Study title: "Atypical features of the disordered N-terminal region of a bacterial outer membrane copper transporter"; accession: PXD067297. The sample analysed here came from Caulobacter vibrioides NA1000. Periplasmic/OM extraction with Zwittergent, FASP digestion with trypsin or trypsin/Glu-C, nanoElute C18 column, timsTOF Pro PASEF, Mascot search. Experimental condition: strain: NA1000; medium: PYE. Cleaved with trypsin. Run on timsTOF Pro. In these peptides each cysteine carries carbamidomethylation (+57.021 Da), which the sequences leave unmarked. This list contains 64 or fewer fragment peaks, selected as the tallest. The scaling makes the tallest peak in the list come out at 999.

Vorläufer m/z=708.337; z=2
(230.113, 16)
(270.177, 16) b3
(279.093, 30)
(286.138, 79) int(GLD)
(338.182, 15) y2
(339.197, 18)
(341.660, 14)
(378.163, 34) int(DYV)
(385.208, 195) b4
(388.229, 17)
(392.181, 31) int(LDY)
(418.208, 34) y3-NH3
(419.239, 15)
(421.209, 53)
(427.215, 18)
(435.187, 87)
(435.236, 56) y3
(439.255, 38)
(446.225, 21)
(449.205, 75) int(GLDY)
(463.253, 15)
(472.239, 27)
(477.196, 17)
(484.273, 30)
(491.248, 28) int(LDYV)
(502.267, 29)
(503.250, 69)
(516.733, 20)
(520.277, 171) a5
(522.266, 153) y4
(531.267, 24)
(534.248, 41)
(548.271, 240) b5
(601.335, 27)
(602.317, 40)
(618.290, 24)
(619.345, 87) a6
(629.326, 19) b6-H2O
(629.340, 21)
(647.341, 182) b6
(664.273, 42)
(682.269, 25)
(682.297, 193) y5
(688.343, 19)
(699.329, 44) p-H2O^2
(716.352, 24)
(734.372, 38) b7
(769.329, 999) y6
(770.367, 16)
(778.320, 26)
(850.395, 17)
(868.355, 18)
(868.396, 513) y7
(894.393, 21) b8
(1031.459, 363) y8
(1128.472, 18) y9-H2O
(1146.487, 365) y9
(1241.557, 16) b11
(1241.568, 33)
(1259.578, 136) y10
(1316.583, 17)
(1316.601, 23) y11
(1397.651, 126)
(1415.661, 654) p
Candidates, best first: {"VGLDYVSCSPYR": "99%"}
Chemical formula: C62H94N16O20S; Monoisotopic mass: 1414.6551 Da; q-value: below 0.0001; Organism: Caulobacter vibrioides; Measured neutral mass: 1414.659 Da